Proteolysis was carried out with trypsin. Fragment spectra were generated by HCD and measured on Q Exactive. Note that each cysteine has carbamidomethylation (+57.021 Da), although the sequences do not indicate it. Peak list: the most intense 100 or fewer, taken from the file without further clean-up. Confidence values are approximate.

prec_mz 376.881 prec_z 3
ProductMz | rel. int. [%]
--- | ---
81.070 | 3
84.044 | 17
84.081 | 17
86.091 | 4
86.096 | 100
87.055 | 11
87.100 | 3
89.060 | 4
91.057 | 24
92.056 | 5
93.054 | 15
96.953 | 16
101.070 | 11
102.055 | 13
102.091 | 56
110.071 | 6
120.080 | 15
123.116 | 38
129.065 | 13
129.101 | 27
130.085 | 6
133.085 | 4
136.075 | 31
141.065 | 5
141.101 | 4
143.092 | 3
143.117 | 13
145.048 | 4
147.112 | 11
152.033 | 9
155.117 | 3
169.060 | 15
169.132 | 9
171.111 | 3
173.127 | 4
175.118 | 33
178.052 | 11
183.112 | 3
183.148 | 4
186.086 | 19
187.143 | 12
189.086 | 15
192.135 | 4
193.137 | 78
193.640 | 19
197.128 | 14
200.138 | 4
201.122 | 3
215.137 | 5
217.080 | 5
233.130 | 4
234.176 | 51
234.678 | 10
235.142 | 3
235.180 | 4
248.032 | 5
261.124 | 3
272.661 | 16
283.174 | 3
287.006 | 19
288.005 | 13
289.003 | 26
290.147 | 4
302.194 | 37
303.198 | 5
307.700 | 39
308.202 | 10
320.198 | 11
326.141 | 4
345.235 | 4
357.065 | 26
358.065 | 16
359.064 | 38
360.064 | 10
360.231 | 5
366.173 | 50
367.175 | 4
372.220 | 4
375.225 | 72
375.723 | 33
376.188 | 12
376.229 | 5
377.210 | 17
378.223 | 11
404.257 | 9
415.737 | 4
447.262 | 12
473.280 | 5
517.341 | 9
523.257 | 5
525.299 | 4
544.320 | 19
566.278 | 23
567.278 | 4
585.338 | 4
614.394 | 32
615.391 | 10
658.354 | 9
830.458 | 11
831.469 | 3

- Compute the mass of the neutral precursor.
  Neutral mass: 1127.621 Da; formula: (m/z − 1.00728) × 3.

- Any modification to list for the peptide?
  Negative.

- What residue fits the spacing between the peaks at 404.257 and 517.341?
  The two peaks differ by 113.084; this matches leucine or isoleucine (L/I), residue mass 113.084.

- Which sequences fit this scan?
  * GQISEPLKTR	99%

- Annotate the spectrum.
  84.044 Imm-E-H2O
84.081 Imm-K-NH3
86.096 Imm-L/I
87.100 Imm-L/I M+1
101.070 Imm-Q
102.055 Imm-E
169.060 b2-NH3
175.118 y1
186.086 b2
307.700 y5++
308.202 y5++ M+1
372.220 y6++
404.257 y3
415.737 y7++
517.341 y4
614.394 y5
830.458 y7